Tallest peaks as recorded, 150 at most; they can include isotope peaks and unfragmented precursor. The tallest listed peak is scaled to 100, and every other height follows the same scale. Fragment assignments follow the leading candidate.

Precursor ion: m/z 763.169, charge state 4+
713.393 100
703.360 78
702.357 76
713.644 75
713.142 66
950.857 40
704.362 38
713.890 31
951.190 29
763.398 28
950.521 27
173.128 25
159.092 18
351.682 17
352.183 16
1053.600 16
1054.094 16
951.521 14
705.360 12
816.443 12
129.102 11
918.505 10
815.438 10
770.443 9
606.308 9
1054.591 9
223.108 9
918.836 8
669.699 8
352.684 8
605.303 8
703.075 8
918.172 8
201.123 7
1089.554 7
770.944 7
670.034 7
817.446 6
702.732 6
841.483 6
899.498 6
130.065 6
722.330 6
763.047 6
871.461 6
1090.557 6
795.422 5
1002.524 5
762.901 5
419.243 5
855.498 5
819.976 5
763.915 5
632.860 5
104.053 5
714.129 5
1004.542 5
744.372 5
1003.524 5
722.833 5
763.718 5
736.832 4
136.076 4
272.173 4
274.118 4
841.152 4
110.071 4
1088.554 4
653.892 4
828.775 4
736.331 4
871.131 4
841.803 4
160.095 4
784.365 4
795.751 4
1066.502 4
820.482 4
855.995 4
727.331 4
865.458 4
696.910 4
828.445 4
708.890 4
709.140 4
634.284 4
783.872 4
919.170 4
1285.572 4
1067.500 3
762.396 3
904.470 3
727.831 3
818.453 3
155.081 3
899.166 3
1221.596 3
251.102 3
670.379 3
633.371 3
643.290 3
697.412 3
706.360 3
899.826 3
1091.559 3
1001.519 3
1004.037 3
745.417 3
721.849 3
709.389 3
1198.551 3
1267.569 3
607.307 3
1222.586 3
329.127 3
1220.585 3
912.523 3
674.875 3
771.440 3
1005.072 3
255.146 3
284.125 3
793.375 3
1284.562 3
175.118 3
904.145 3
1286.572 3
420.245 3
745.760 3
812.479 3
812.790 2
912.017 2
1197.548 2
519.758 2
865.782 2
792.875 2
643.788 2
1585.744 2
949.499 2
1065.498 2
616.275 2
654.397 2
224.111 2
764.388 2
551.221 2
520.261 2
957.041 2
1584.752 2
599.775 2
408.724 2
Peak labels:
mz,ion
713.393,y27++++ 13C
713.644,y27++++ 13C2
713.142,y27++++
950.857,y27+++ 13C
713.890,y27++++ 13C3
951.190,y27+++ 13C2
950.521,y27+++
173.128,a2
1053.600,y20++
1054.094,y20++ 13C
951.521,y27+++ 13C3
918.505,y26+++ 13C
770.443,y14++
1054.591,y20++ 13C2
918.836,y26+++ 13C2
605.303,b12-H2O++
918.172,y26+++
201.123,b2
770.944,y14++ 13C
702.732,y20+++
841.483,y24+++ 13C
899.498,y25+++ 13C
855.498,y16++
819.976,y15++
632.860,y12++
841.152,y24+++
820.482,y15++ 13C
855.995,y16++ 13C
696.910,y13++
919.170,y26+++ 13C3
899.166,y25+++
670.379,y19+++
697.412,y13++ 13C
899.826,y25+++ 13C2
771.440,y14++ 13C2
1005.072,y19++
175.118,y1
616.275,b6
Best candidate: SLPGC(pam)SSLKPGELAVFKANLERLPAPAGR (confidence 0.85) or other (confidence 0.15)
PTMs: propionamide on C5
Monoisotopic mass: 3048.6543 Da
Cleavages seen: 13 of 28
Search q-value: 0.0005
Source protein: L-fucose transporter (Amuc_1833, B2UN40)
Neutral mass: 3048.647 Da
Order taken from the database: S1-L2, S7-K9, G11-L13, A18-G28

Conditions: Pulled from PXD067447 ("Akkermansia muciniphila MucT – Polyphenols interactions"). Sample organism: Akkermansia muciniphila ATCC BAA-835. Sample details: strain: MucT (ATCC BAA-835); material: cells; medium: basal medium; treatment: vehicle control; time: 21 h. Protease: trypsin. Setup: Orbitrap Exploris 480, HCD.